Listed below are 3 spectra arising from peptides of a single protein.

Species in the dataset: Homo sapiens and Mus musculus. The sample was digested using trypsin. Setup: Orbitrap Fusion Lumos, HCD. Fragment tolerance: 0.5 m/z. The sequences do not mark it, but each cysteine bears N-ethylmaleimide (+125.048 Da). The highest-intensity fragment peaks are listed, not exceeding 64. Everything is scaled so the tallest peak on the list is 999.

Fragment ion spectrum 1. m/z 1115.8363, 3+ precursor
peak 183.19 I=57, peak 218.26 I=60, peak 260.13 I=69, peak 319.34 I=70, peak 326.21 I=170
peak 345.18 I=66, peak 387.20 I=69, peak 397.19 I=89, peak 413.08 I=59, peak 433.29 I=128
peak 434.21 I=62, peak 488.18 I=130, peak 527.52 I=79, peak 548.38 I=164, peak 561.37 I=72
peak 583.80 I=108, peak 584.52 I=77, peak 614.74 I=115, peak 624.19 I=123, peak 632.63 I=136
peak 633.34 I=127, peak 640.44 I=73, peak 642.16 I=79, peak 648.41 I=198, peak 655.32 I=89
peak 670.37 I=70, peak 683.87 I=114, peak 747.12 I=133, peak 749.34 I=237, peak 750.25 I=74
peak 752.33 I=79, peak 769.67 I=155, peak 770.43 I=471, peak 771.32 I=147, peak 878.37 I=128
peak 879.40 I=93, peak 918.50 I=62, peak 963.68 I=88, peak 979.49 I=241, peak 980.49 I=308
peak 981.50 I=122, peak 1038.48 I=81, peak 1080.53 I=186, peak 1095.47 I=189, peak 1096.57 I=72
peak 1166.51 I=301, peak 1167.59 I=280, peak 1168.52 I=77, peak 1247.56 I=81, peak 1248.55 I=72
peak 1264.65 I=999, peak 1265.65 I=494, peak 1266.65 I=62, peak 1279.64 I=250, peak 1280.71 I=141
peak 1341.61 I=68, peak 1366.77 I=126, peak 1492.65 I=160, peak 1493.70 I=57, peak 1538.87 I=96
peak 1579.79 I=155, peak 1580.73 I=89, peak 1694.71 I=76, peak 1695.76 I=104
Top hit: KPADDQDPIDALSGDLDSCPSTTETSQNTAK (very high, 99%)
Peak assignments: 1264.65 -> y12+; 1265.65 -> y12+ isotope; 980.49 -> b9+; 1166.51 -> b11+; 1167.59 -> y11+; 1279.64 -> b12+; 979.49 -> y9+; 749.34 -> y7+; 648.41 -> y6+; 1095.47 -> b10+; 1080.53 -> y10+; 548.38 -> b10++; 1492.65 -> y13+; 769.67 -> b15++; 1579.79 -> y14+; 1280.71 -> b12+ isotope; 747.12 -> y13++; 878.37 -> y8+; 433.29 -> y4+; 1366.77 -> b13+; 981.50 -> b9+ isotope; 683.87 -> b13++; 583.80 -> b11++; 655.32 -> b6+; 1580.73 -> y14+ isotope; 1247.56 -> y12-NH3+; 752.33 -> b7-H2O+; 584.52 -> y11++; 1168.52 -> y11+ isotope; 1694.71 -> y15+; 750.25 -> y7+ isotope; 640.44 -> b12++; 1096.57 -> b10+ isotope; 561.37 -> y5+; 1248.55 -> y12-NH3+ isotope; 319.34 -> y3+; 918.50 -> b18-H2O++; 218.26 -> y2+; 1493.70 -> y13+ isotope

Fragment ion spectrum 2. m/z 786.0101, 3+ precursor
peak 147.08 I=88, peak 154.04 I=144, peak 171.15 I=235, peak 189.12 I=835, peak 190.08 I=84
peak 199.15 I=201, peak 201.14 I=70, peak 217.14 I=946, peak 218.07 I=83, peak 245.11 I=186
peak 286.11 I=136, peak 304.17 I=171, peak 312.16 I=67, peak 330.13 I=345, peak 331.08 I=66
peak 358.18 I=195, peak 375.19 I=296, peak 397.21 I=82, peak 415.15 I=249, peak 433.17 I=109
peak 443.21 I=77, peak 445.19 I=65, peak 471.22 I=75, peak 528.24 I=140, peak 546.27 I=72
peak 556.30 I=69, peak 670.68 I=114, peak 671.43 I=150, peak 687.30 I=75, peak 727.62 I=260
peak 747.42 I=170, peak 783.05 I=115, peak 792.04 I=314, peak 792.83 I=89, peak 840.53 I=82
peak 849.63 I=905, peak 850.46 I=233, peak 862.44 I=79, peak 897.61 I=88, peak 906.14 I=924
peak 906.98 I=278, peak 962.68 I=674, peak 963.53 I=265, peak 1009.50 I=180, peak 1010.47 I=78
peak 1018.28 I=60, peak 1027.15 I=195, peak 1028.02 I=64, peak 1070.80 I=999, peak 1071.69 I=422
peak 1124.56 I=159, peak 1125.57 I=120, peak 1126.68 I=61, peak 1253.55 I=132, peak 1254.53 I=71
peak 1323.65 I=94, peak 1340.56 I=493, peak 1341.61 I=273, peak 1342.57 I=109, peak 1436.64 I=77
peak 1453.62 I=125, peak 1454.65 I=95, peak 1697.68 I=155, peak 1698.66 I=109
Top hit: SESELIDELSEDFDRSECK (very high, 99%)
Peak assignments: 1070.80 -> y17++; 217.14 -> b2+; 906.14 -> y14++; 849.63 -> y13++; 189.12 -> a2+; 962.68 -> y15++; 1340.56 -> y10+; 330.13 -> b6++; 792.04 -> y12++; 375.19 -> y2+; 1341.61 -> y10+ isotope; 727.62 -> y11++; 415.15 -> b4-H2O+; 199.15 -> b2-H2O+; 1027.15 -> y16++; 358.18 -> y2-NH3+; 1009.50 -> y7+; 304.17 -> b3+; 747.42 -> y5+; 1124.56 -> y8+; 1697.68 -> y13+; 528.24 -> b5-H2O+; 286.11 -> b3-H2O+; 1253.55 -> y9+; 1453.62 -> y11+; 1125.57 -> y8+ isotope; 783.05 -> y12-H2O++; 670.68 -> y10++; 1698.66 -> y13+ isotope; 433.17 -> b4+; 1454.65 -> y11+ isotope; 147.08 -> y1+; 840.53 -> y13-H2O++; 862.44 -> y6+; 1010.47 -> y7+ isotope; 1436.64 -> y11-NH3+; 546.27 -> b5+; 1254.53 -> y9+ isotope

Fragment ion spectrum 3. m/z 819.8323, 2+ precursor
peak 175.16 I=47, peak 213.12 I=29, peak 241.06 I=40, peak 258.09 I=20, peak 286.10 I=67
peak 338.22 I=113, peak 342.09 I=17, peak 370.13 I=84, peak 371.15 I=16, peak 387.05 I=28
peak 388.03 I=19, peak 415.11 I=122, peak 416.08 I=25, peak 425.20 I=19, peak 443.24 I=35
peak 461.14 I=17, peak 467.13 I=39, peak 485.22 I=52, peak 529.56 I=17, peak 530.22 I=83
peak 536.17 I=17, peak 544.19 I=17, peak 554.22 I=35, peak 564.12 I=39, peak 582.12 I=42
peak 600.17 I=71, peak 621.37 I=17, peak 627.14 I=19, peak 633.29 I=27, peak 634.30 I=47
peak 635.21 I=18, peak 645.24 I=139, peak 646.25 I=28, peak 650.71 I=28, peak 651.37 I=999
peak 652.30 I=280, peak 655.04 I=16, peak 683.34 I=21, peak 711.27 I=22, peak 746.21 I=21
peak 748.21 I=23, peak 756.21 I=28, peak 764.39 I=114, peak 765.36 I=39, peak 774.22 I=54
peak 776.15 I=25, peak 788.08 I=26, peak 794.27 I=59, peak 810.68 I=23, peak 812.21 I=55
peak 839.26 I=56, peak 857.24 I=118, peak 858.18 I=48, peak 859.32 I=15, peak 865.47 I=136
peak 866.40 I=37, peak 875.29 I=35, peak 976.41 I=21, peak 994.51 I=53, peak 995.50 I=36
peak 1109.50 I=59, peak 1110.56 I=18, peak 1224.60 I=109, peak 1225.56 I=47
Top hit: CGEDDETIPSEYR (very high, 99%)
Peak assignments: 651.37 -> y5+; 652.30 -> y5+ isotope; 645.24 -> b5+; 865.47 -> y7+; 415.11 -> b3+; 857.24 -> b7-H2O+; 764.39 -> y6+; 338.22 -> y2+; 1224.60 -> y10+; 530.22 -> b4+; 286.10 -> b2+; 1109.50 -> y9+; 774.22 -> b6+; 994.51 -> y8+; 858.18 -> b7-H2O+ isotope; 175.16 -> y1+; 634.30 -> y5-NH3+; 1225.56 -> y10+ isotope; 765.36 -> y6+ isotope; 467.13 -> y3+; 866.40 -> y7+ isotope; 995.50 -> y8+ isotope; 875.29 -> b7+; 554.22 -> y4+; 646.25 -> b5+ isotope; 756.21 -> b6-H2O+; 633.29 -> y5-H2O+; 416.08 -> b3+ isotope; 976.41 -> y8-H2O+; 258.09 -> a2+; 1110.56 -> y9+ isotope; 635.21 -> y5-NH3+ isotope

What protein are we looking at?
Calpastatin (CAST, P20810, Homo sapiens).

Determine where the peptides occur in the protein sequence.
CGEDDETIPSEYR (328-340), SESELIDELSEDFDRSECK (364-382), KPADDQDPIDALSGDLDSCPSTTETSQNTAK (643-673).

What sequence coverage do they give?
The protein has 708 residues and they cover 63 of them (9%).